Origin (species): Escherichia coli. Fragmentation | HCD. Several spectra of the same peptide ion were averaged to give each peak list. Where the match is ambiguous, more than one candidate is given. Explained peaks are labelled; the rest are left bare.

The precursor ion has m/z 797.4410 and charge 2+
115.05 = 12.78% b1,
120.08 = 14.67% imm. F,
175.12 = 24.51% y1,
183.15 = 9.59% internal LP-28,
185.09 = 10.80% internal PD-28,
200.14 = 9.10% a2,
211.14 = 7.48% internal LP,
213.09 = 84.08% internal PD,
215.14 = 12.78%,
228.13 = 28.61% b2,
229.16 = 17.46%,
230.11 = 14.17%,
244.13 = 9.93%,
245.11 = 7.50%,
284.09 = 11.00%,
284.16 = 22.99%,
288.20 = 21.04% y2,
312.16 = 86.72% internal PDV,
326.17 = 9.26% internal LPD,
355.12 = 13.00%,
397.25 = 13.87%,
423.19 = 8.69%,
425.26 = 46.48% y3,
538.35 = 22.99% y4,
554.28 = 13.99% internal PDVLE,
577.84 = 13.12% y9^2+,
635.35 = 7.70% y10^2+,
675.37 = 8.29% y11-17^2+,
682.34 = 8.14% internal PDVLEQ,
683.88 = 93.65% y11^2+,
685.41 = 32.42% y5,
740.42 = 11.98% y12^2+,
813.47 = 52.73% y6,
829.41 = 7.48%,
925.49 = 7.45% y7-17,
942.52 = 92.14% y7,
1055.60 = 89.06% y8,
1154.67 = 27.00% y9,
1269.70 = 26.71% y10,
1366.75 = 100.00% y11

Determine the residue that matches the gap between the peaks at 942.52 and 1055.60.
Gap of 113.08 observed, consistent with residue mass 113.08 for leucine or isoleucine (L/I).

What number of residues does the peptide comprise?
A total of 13 residues.

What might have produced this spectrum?
(carb)-ALPDVLEQFIHLR, almost certain, 99%

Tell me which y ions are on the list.
y1, y2, y3, y4, y5, y6, y7, y8, y9, y10, y11 and y12.

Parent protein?
ATP synthase subunit delta (atpH, P0ABA4), residues 88 to 100.